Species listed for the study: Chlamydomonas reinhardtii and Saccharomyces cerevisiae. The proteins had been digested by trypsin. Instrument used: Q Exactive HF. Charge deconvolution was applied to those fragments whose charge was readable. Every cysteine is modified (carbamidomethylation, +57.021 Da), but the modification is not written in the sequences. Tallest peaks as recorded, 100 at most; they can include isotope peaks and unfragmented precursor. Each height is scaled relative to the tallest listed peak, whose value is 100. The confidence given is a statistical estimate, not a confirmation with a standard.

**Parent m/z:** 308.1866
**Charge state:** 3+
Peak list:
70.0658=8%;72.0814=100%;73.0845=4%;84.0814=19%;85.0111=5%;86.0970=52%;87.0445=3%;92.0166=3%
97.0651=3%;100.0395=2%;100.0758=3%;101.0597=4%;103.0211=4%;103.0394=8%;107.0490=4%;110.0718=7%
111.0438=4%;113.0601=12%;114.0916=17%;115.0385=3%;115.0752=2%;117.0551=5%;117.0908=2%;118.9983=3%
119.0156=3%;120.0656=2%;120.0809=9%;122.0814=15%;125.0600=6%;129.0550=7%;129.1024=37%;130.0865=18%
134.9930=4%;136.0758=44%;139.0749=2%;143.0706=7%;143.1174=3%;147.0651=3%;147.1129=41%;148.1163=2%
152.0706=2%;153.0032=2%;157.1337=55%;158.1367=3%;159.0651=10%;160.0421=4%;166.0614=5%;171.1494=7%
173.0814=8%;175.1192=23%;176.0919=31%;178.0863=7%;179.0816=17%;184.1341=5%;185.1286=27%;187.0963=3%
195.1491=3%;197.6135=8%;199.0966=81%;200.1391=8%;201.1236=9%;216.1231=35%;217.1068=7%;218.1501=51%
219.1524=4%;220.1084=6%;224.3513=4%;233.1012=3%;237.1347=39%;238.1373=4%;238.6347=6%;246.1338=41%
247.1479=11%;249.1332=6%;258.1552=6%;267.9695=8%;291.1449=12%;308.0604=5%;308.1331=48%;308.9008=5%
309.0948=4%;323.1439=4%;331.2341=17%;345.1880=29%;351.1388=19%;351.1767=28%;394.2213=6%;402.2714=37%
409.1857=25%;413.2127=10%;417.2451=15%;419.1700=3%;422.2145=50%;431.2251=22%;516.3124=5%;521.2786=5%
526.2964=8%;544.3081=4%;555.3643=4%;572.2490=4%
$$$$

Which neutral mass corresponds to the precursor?
Applying (m/z − 1.00728) × 3 yields 921.538 Da.

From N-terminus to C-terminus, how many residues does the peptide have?
9 amino acid residues.

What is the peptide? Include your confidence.
VHNAVALAK [almost certain, 99%]

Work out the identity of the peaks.
147.1129 y1, 218.1501 y2, 331.2341 y3, 402.2714 y4, 237.1347 b2, 351.1767 b3, 176.0919 b3++, 422.2145 b4, 521.2786 b5, 129.1024 y1-H2O, 130.0865 y1-NH3, 200.1391 y2-H2O, 201.1236 y2-NH3, 394.2213 a4, 323.1439 int(HNA), 72.0814 V immonium, 84.0814 K-NH3 immonium, 86.0970 L/I immonium, 110.0718 H immonium, 73.0845 V immonium iso1, 148.1163 y1 iso1, 219.1524 y2 iso1, 238.1373 b2 iso1

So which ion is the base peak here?
m/z 72.0814 is identified as V immonium, representing the immonium ion of valine.

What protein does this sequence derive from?
Methionine--tRNA ligase, cytoplasmic (MES1, P00958, Saccharomyces cerevisiae), residues 150 to 158.

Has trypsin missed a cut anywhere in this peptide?
No site was missed.